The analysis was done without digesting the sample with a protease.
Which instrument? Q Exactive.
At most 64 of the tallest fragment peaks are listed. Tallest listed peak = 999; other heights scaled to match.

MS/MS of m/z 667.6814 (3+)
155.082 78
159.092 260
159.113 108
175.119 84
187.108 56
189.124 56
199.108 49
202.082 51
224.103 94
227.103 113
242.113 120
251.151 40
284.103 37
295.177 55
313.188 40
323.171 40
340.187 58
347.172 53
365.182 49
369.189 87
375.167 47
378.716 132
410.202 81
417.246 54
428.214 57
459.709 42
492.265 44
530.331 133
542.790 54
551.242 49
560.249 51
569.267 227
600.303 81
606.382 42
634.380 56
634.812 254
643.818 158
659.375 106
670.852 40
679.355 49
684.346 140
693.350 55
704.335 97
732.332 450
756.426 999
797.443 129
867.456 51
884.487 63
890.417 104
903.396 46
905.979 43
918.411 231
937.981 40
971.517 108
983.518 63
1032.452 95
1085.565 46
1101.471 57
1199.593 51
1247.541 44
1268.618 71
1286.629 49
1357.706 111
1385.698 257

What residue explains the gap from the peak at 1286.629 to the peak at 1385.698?
Subtraction gives 99.069, which matches the residue mass of valine (V) (99.068).

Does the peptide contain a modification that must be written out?
None.

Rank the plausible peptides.
IHRNIYWTDSVPGSVSVA
Probability: 0.99

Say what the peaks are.
189.124 y2+, 251.151 b2+, 634.380 b5+, 797.443 b6+, 983.518 b7+, 492.265 b7++, 542.790 b8++, 1199.593 b9+, 600.303 b9++, 1286.629 b10+, 643.818 b10++, 1385.698 b11+, 693.350 b11++, 1268.618 b10-H2O+, 634.812 b10-H2O++, 684.346 b11-H2O++, 606.382 a5+, 1357.706 a11+, 224.103 int. PGS-H2O, 242.113 int. PGS, 428.214 int. PGSVS, 159.092 imm W